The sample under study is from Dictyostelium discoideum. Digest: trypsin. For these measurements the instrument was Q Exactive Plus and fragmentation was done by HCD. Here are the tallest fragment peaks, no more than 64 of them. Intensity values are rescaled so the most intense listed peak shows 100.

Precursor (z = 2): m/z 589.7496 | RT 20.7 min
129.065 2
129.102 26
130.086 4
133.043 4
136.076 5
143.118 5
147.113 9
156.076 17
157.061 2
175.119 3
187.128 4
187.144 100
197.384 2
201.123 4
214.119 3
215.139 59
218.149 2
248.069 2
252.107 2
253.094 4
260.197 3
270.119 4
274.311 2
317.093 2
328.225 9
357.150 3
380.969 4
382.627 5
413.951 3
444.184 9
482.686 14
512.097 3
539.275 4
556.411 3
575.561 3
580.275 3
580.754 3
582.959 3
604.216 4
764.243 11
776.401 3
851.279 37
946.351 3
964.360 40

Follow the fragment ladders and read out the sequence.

Since the precursor at m/z 589.7496 has charge 2+, its neutral mass is 1177.485 Da.

y ladder as read from the C-terminus, with water plus a proton (19.018) as the base:
y1 156.076: +137.058 = H
y2 270.119: +114.043 = N
y3 357.150: +87.031 = S
y4 444.184: +87.034 = S
y5 604.216: +160.032 = C(+57.02)
y6 764.243: +160.027 = C(+57.02)
y7 851.279: +87.036 = S
y8 964.360: +113.081 = L/I
The whole peptide (MH+) lies 214.13 above the last y ion, matching a gap that could be L/I + T

b ions, from the N-terminus, starting at a proton (1.007):
b2 215.139: +214.132 = a gap that could be L/I + T
b3 328.225: +113.086 = L/I

So far the sequence reads [214.132 Da]LSC(+57.02)C(+57.02)SSNH, with masses in place of the unread parts. I and L are not distinguished.

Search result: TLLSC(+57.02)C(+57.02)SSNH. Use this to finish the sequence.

214.132 = TL (calculated 214.132)
Whole peptide: calculated 1177.486 Da, measured 1177.485.

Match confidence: confident
Interpreted peaks:
  156.08 y1 +H
  270.12 y2 +N
  357.15 y3 +S
  444.18 y4 +S
  604.22 y5 +C(+57.02)
  764.24 y6 +C(+57.02)
  382.63 y6(2+)
  851.28 y7 +S
  964.36 y8 +L
  482.69 y8(2+)
  215.14 b2 +TL
  328.23 b3 +L
  253.09 y2-17
  946.35 y8-18
  187.14 a2
  580.75 parent-18(2+)
  201.12 internal LS
  248.07 internal SC(+57.02)
  133.04 C(cam) immonium